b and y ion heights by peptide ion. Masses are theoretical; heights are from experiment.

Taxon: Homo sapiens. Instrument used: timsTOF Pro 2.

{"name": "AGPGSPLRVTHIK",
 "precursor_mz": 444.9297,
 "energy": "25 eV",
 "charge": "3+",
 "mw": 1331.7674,
 "mz": [260.1969, 397.2558, 482.3085, 498.3035, 525.8246, 554.3353, 593.8382, 597.3719, 602.8617, 631.3724, 753.4730, 866.5571, 963.6098, 1107.6633],
 "relInt": [27, 11, 24, 20, 26, 100, 22, 8, 61, 43, 11, 11, 25, 16],
 "ion": ["y2", "y3", "y8^2+", "y4", "y9^2+", "y10^2+", "b12^2+", "y5", "y11^2+", "y12^2+", "y6", "y7", "y8", "y10"]}

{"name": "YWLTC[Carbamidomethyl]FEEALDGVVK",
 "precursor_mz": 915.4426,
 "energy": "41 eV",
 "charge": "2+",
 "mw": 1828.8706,
 "mz": [246.1812, 345.2496, 350.1499, 402.2711, 463.2340, 517.2980, 564.2817, 630.3821, 701.4192, 724.3123, 830.4618, 871.3807, 959.5044, 1000.4233, 1106.5729, 1129.4659, 1200.5031, 1266.6035, 1313.5870, 1367.6511, 1428.6140, 1480.7352, 1584.7039],
 "relInt": [50, 45, 91, 9, 50, 51, 100, 56, 29, 29, 10, 34, 50, 31, 52, 37, 41, 62, 33, 60, 38, 17, 46],
 "ion": ["y2", "y3", "b2", "y4", "b3", "y5", "b4", "y6", "y7", "b5", "y8", "b6", "y9", "b7", "y10", "b8", "b9", "y11", "b10", "y12", "b11", "y13", "b13"]}

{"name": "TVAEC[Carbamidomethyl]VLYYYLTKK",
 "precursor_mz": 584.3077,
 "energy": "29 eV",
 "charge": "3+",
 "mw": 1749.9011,
 "mz": [652.4028, 675.8599, 775.8998, 825.4340, 978.5295, 1091.6135, 1190.6820, 1350.7126],
 "relInt": [31, 41, 100, 42, 16, 32, 38, 14],
 "ion": ["y5", "y10^2+", "y12^2+", "y13^2+", "y7", "y8", "y9", "y10"]}

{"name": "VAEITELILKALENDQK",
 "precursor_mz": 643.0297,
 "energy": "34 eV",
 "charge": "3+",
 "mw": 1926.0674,
 "mz": [300.1554, 413.2395, 504.2412, 633.2839, 642.8797, 707.4010, 757.9249, 814.4669, 817.4050, 878.9882, 914.5068, 945.5000, 1058.5841, 1171.6681],
 "relInt": [37, 31, 53, 51, 53, 58, 61, 39, 53, 100, 51, 30, 31, 21],
 "ion": ["b3", "b4", "y4", "y5", "y11^2+", "y12^2+", "y13^2+", "y14^2+", "y7", "y15^2+", "y16^2+", "y8", "y9", "y10"]}

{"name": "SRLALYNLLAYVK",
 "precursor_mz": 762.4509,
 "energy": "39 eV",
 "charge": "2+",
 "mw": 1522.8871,
 "mz": [246.1812, 409.2445, 480.2816, 541.3456, 593.3657, 704.4090, 818.4519, 820.4927, 931.5359, 983.5560, 1044.6200, 1096.6401, 1115.6571, 1278.7205, 1280.7612, 1377.7889],
 "relInt": [100, 67, 39, 100, 24, 56, 52, 47, 87, 23, 98, 69, 99, 44, 29, 35],
 "ion": ["y2", "y3", "y4", "b5", "y5", "b6", "b7", "y7", "b8", "y8", "b9", "y9", "b10", "b11", "y11", "b12"]}

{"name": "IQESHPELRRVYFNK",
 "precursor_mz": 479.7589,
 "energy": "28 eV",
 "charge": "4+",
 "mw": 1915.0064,
 "mz": [371.1925, 408.2242, 491.7827, 548.3247, 612.8460, 661.3724, 670.3559, 692.3362, 729.9019, 773.4178, 821.3788, 837.9391, 1224.6848],
 "relInt": [50, 67, 93, 71, 51, 35, 22, 63, 100, 75, 61, 53, 36],
 "ion": ["b3", "y3", "y7^2+", "y8^2+", "y9^2+", "y10^2+", "y5", "b6", "y11^2+", "y12^2+", "b7", "y13^2+", "y9"]}

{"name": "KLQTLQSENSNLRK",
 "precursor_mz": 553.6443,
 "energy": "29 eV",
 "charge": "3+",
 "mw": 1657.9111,
 "mz": [265.6741, 303.2139, 370.2449, 400.2372, 416.2980, 430.7329, 471.2926, 474.2489, 530.3409, 538.2782, 584.3766, 617.3729, 645.3441, 709.3734, 712.4352, 731.4158, 756.9101, 765.9153, 799.4672, 860.4584, 928.5098, 947.4905, 1075.5491, 1243.6277],
 "relInt": [58, 45, 22, 46, 45, 8, 33, 35, 24, 49, 100, 53, 44, 50, 25, 46, 54, 9, 16, 32, 32, 27, 31, 23],
 "ion": ["y4^2+", "y2", "b3", "b7^2+", "y3", "y7^2+", "b4", "y8^2+", "y4", "y9^2+", "b5", "y5", "y11^2+", "y12^2+", "b6", "y6", "b13^2+", "y13^2+", "b7", "y7", "b8", "y8", "y9", "b11"]}

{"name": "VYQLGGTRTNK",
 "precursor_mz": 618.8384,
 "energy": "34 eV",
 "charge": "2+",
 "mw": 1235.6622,
 "mz": [391.1976, 504.2816, 618.3246, 619.3522, 676.3737, 733.3951, 846.4792, 875.4734, 974.5378, 1090.5640],
 "relInt": [63, 30, 43, 63, 100, 59, 55, 38, 78, 36],
 "ion": ["b3", "b4", "b6", "y5", "y6", "y7", "y8", "b8", "y9", "b10"]}

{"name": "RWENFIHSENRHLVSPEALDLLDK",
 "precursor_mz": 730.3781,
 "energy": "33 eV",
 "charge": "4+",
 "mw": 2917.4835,
 "mz": [262.1397, 472.2303, 488.3079, 492.2459, 507.2793, 535.7620, 550.7953, 586.2732, 600.2833, 603.3348, 716.4189, 733.3416, 787.4560, 803.4516, 803.8847, 846.4257, 909.9609, 916.4986, 924.9943, 953.4770, 968.5104, 983.4846, 1013.5513, 1037.0398, 1100.5834, 1199.6519],
 "relInt": [100, 39, 78, 89, 92, 84, 74, 36, 73, 82, 45, 37, 46, 60, 49, 39, 83, 37, 71, 54, 34, 69, 62, 59, 55, 42],
 "ion": ["y2", "b3", "y4", "b7^2+", "y9^2+", "b8^2+", "y10^2+", "b4", "b9^2+", "y5", "y6", "b5", "y7", "y14^2+", "b12^2+", "b6", "b14^2+", "y8", "y16^2+", "b15^2+", "y17^2+", "b7", "y9", "y18^2+", "y10", "y11"]}

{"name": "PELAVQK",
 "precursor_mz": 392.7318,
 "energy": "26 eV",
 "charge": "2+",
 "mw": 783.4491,
 "mz": [275.1714, 340.1867, 374.2398, 411.2238, 445.2769, 510.2922, 558.3610, 638.3508, 687.4036],
 "relInt": [47, 100, 53, 41, 45, 34, 40, 45, 50],
 "ion": ["y2", "b3", "y3", "b4", "y4", "b5", "y5", "b6", "y6"]}

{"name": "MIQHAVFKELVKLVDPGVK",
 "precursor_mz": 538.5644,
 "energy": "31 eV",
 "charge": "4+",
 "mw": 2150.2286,
 "mz": [303.2027, 400.2554, 515.2824, 542.7841, 581.2864, 614.3508, 662.9136, 680.3549, 727.4349, 736.4478, 769.4498, 821.5005, 827.4233, 855.5298, 890.0300, 954.5983, 1084.5608, 1196.7249, 1471.8883],
 "relInt": [41, 100, 29, 61, 28, 49, 41, 23, 36, 39, 39, 32, 15, 34, 47, 24, 26, 17, 12],
 "ion": ["y3", "y4", "y5", "b9^2+", "b5", "y6", "y12^2+", "b6", "y7", "y13^2+", "b13^2+", "y15^2+", "b7", "y8", "y16^2+", "y9", "b9", "y11", "y13"]}